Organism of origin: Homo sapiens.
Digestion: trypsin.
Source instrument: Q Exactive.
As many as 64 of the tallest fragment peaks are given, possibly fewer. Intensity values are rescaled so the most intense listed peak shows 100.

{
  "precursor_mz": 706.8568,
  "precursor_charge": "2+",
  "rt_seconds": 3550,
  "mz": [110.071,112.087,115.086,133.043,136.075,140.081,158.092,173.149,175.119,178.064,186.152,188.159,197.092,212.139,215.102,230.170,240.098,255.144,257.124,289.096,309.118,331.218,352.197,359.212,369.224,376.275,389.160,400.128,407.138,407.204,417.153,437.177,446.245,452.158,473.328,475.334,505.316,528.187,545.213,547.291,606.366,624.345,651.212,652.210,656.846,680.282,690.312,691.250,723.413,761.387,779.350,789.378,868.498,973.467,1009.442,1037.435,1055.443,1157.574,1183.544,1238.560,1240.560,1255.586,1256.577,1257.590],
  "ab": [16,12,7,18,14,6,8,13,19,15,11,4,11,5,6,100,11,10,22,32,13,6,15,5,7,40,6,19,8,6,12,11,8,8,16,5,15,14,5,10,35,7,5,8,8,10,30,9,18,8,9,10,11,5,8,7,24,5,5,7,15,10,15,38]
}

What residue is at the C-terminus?
Residue: arginine (R).

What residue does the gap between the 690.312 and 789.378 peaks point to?
gap=99.066; residue=valine (V); residue mass=99.068

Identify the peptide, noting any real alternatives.
[TMT6plex]-TDEDVPSAPPR
Probability correct: 90%

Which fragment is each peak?
imm. R-NH3: 112.087
y1-NH3: 158.092
y1: 175.119
whole tag: 230.170
y2-NH3: 255.144
b1: 331.218
y3-NH3: 352.197
y3: 369.224
b2: 446.245
a3: 547.291
y6: 624.345
b4: 690.312
y7: 723.413
a5: 761.387
b5: 789.378
b7: 973.467